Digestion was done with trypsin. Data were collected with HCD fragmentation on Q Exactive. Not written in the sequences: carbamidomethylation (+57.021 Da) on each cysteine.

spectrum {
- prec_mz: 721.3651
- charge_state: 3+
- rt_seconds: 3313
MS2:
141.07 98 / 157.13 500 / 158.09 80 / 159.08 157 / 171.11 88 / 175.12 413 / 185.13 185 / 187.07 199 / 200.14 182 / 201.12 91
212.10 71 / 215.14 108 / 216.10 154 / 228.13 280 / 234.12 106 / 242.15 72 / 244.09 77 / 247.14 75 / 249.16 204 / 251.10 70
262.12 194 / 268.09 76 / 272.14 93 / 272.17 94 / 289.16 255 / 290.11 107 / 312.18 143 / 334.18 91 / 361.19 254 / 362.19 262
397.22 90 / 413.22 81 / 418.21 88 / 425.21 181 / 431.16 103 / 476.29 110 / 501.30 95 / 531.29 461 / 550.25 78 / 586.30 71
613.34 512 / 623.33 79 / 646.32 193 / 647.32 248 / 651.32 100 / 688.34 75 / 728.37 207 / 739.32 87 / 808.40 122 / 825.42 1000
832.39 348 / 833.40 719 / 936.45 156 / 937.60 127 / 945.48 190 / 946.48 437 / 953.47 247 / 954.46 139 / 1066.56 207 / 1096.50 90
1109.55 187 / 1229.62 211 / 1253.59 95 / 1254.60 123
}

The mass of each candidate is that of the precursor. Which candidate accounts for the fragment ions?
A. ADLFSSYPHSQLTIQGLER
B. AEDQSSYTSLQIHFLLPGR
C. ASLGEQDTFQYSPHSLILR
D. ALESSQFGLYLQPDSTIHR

Answer: D (ALESSQFGLYLQPDSTIHR).

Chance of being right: 99%
Fragment assignments:
m/z 175.12: y1+
m/z 312.18: y2+
m/z 613.34: y5+
m/z 728.37: y6+
m/z 825.42: y7+
m/z 413.22: y7++
m/z 953.47: y8+
m/z 1066.56: y9+
m/z 1229.62: y10+
m/z 185.13: b2+
m/z 158.09: y1-NH3+
m/z 808.40: y7-NH3+
m/z 936.45: y8-NH3+
m/z 157.13: a2+
m/z 334.18: internal GLY
Another precursor seems to contribute: GEGSYLWDIENR/2 at m/z 719.83, with b2+ 187.07, b3+ 244.09, y2+ 289.16, y4+ 531.29, y5+ 646.32, y6+ 832.39, y7+ 945.48